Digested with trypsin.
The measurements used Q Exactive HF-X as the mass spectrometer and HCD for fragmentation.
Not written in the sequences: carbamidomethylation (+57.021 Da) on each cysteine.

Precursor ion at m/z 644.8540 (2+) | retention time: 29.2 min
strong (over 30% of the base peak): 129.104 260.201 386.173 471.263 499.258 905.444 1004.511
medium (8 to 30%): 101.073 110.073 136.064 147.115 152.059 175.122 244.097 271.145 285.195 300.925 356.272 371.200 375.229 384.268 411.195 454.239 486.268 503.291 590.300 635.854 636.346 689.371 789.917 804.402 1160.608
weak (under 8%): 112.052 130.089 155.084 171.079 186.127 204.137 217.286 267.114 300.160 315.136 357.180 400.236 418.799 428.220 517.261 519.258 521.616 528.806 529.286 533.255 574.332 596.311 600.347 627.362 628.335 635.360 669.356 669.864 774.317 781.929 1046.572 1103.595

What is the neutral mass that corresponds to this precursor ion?
1287.693 Da, the result of (m/z minus 1.00728) times 2.

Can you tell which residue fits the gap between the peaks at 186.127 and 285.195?
That is a gap of 99.068, so it matches valine (V) (residue mass 99.068).

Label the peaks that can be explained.
y1 +R (175.122) | y4 +SQE (519.258) | y5 +A (590.300) | y6 +V (689.371) | y7 +D (804.402) | y8 +T (905.444) | y9 +V (1004.511) | y10 +V (1103.595) | y11 +G (1160.608) | b2 +KG (186.127) | b3 +V (285.195) | b4 +V (384.268) | b6 +TD (600.347) | a4 (356.272) | p-H2O^2 (635.854) | p-NH3^2 (636.346) | imm Q (101.073)

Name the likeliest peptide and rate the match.
KGVVTDVASQER
Assignment confidence: 0.99

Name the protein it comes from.
Uncharacterized protein (BTBSAS_10002, A0A2X0Q685, Brochothrix thermosphacta), residues 102 to 113 (not unique: other genes encoding it, 1).

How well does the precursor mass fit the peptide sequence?
Error in ppm: +11.8 (calculated m/z 644.8464).

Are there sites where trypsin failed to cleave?
Number missed: 1, directly after K1.